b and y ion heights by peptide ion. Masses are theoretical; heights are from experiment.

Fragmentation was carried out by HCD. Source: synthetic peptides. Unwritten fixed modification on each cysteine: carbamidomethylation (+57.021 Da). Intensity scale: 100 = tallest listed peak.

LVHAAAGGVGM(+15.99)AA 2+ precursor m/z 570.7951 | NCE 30
161.092 (34) [y_2]
213.160 (2) [b_2]
308.127 (10) [y_3]
339.190 (2) [b_8^2+]
350.219 (16) [b_3]
365.149 (14) [y_4]
388.724 (15) [b_9^2+]
417.235 (61) [b_10^2+]
421.256 (14) [b_4]
464.217 (2) [y_5]
490.753 (46) [b_11^2+]
492.293 (18) [b_5]
526.271 (5) [b_12^2+]
563.330 (19) [b_6]
578.260 (3) [y_7]
620.352 (9) [b_7]
677.373 (38) [b_8]
776.441 (35) [b_9]
833.463 (100) [b_10]
980.498 (19) [b_11]

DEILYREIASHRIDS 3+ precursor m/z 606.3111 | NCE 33
245.077 (81) [b_2]
314.164 (6) [y_5^2+]
357.680 (6) [y_6^2+]
358.161 (16) [b_3]
393.199 (5) [y_7^2+]
449.741 (2) [y_8^2+]
460.230 (1) [b_7^2+]
471.245 (2) [b_4]
490.262 (5) [y_4]
592.313 (8) [y_10^2+]
627.321 (8) [y_5]
673.844 (49) [y_11^2+]
714.353 (16) [y_6]
730.386 (100) [y_12^2+]
785.390 (16) [y_7]
786.928 (63) [y_13^2+]
790.409 (1) [b_6]
851.450 (2) [y_14^2+]
856.442 (3) [b_14^2+]
898.474 (2) [y_8]
919.452 (8) [b_7]
1027.517 (2) [y_9]
1032.536 (2) [b_8]
1103.573 (1) [b_9]

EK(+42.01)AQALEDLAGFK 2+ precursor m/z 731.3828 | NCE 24
147.113 (7) [y_1]
294.181 (4) [y_2]
300.155 (36) [b_2]
351.203 (19) [y_3]
371.193 (20) [b_3]
422.240 (13) [y_4]
499.251 (7) [b_4]
535.324 (8) [y_5]
546.290 (10) [y_10^2+]
570.288 (9) [b_5]
581.809 (7) [y_11^2+]
650.351 (20) [y_6]
666.862 (10) [y_12^2+]
683.372 (5) [b_6]
779.393 (56) [y_7]
812.415 (3) [b_7]
892.477 (71) [y_8]
963.515 (99) [y_9]
1091.573 (51) [y_10]
1111.563 (2) [b_10]
1162.610 (100) [y_11]

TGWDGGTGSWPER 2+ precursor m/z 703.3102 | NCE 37
159.076 (14) [b_2]
175.119 (31) [y_1]
304.162 (4) [y_2]
345.156 (9) [b_3]
366.177 (1) [y_6^2+]
401.214 (62) [y_3]
460.183 (6) [b_4]
517.204 (1) [b_5]
574.226 (1) [b_6]
587.294 (18) [y_4]
674.326 (13) [y_5]
731.347 (40) [y_6]
832.395 (18) [y_7]
889.416 (26) [y_8]
946.438 (100) [y_9]
1061.465 (89) [y_10]
1247.544 (5) [y_11]
1304.565 (3) [y_12]

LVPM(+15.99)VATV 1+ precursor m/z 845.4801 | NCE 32
219.134 (3) [y_2]
389.239 (3) [y_4]
457.248 (5) [b_4]
536.275 (2) [y_5]
556.316 (3) [b_5]
627.353 (3) [b_6]
633.328 (100) [y_6]

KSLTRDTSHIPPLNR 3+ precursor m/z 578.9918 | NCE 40
175.119 (32) [y_1]
216.134 (2) [b_2]
250.153 (7) [y_4^2+]
289.162 (3) [y_2]
298.679 (17) [y_5^2+]
402.246 (5) [y_3]
499.299 (43) [y_4]
513.770 (21) [b_9^2+]
570.312 (4) [b_10^2+]
586.367 (1) [b_5]
596.352 (100) [y_5]
701.394 (3) [b_6]
709.436 (6) [y_6]
760.421 (3) [y_13^2+]
802.442 (2) [b_7]
803.937 (5) [y_14^2+]
889.474 (7) [b_8]
1026.533 (11) [b_9]

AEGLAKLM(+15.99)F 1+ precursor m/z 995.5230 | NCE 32
201.087 (14) [b_2]
258.108 (66) [b_3]
313.122 (15) [y_2]
371.193 (49) [b_4]
426.206 (9) [y_3]
442.230 (39) [b_5]
554.301 (44) [y_4]
570.325 (19) [b_6]
625.338 (21) [y_5]
683.409 (100) [b_7]
795.443 (7) [y_7]
830.444 (17) [b_8]

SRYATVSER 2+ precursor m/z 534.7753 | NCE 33
175.119 (79) [y_1]
244.140 (23) [b_2]
391.194 (17) [y_3]
407.204 (4) [b_3]
478.241 (6) [b_4]
490.262 (14) [y_4]
491.259 (11) [y_8^2+]
579.289 (15) [b_5]
591.310 (31) [y_5]
662.347 (52) [y_6]
678.357 (29) [b_6]
765.389 (20) [b_7]
825.410 (100) [y_7]
894.432 (48) [b_8]

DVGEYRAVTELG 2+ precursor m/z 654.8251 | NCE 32
189.123 (27) [y_2]
215.103 (20) [b_2]
272.124 (6) [b_3]
396.188 (1) [b_7^2+]
401.167 (2) [b_4]
419.214 (2) [y_4]
496.246 (2) [b_9^2+]
560.767 (2) [b_10^2+]
745.420 (4) [y_7]
791.368 (8) [b_7]
890.437 (25) [b_8]
908.484 (16) [y_8]
991.484 (18) [b_9]
1037.526 (3) [y_9]
1094.548 (44) [y_10]
1120.527 (100) [b_10]